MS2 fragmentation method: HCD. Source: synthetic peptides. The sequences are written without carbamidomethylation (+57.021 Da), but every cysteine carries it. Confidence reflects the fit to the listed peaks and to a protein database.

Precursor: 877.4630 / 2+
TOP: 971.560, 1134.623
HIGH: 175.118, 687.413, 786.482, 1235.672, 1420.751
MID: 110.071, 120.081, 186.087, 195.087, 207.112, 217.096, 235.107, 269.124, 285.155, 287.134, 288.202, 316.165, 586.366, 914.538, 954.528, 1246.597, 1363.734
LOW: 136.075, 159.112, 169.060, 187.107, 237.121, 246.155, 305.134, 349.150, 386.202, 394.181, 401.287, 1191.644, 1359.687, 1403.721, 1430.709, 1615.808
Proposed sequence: FSVGQTYGQVTGQLLR
Posterior probability: 0.99
Elemental formula: C78H124N22O24; Theoretical neutral mass: 1752.9159 Da; Precursor mass error: -2.5 ppm; Explained intensity: 85%; Backbone bonds with an ion: 13 of 15; Neutral mass: 1752.911 Da
Marked peaks:
* 175.12 = y1+
* 288.20 = y2+
* 401.29 = y3+
* 586.37 = y5+
* 687.41 = y6+
* 786.48 = y7+
* 914.54 = y8+
* 971.56 = y9+
* 1134.62 = y10+
* 1235.67 = y11+
* 1363.73 = y12+
* 1420.75 = y13+
* 235.11 = b2+
* 954.53 = y9-NH3+
* 1403.72 = y13-NH3+
* 217.10 = b2-H2O+
* 316.17 = b3-H2O+
* 207.11 = a2+
* 159.11 = internal SV-CO
* 186.09 = internal GQ
* 187.11 = internal SV
* 269.12 = internal GQT-H2O
* 285.16 = internal VGQ
* 287.13 = internal GQT
* 349.15 = internal YGQ
* 386.20 = internal VGQT
* 120.08 = imm F
* 136.08 = imm Y